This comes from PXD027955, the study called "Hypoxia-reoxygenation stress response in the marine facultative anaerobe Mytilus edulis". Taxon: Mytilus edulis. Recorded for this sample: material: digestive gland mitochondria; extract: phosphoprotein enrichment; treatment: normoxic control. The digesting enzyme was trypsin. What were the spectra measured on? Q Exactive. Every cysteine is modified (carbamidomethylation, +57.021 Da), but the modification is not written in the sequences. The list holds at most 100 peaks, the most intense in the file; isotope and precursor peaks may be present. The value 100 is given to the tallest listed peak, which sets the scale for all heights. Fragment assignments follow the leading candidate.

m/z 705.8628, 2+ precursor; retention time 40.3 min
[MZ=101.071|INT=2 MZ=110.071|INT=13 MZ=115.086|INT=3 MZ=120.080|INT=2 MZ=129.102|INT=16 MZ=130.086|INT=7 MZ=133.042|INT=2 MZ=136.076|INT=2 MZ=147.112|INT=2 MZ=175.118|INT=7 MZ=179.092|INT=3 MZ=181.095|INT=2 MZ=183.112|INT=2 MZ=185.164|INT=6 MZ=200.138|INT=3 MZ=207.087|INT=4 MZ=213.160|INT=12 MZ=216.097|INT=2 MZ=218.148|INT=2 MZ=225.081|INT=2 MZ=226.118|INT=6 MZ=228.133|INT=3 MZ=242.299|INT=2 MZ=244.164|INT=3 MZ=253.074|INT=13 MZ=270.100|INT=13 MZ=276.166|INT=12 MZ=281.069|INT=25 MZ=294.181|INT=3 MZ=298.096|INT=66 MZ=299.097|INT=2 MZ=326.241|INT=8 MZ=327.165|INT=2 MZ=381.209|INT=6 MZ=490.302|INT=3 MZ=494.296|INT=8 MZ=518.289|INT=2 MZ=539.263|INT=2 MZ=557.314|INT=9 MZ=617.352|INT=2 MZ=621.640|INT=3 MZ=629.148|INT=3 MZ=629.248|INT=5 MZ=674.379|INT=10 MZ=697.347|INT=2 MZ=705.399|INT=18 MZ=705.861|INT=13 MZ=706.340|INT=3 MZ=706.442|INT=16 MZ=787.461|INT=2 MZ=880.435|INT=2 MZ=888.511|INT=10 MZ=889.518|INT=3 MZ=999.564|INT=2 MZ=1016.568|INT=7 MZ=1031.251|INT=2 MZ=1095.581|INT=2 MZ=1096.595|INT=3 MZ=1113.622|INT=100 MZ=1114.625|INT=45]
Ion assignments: 101.071 Q immonium, 110.071 H immonium, 133.042 a1, 175.118 y1, 185.164 internal-VI-CO, 213.160 internal-VI, 226.118 internal-PQ, 270.100 a2, 276.166 y2, 298.096 b2, 299.097 b2 M+1, 327.165 internal-PQT, 518.289 y4, 557.314 y10(2+), 617.352 y5, 674.379 y6, 697.347 prec-NH3(2+), 705.861 prec(2+), 787.461 y7, 888.511 y8, 889.518 y8 M+1, 1016.568 y9, 1096.595 y10-NH3, 1113.622 y10, 1114.625 y10 M+1
Best candidate: CHPQTIGVIETR, 99%
Modified residues: only the fixed ones | Theoretical neutral mass: 1409.7085 Da | Share of listed intensity explained: 66% | Bond coverage: 9 of 11 | Source protein: Glycine cleavage system P protein (MEDL_18607, A0A8S3R8L1) | Species: Mytilus edulis | Precursor neutral mass: 1409.711 Da | Stretches of unproven order: C1-H2, I9-E10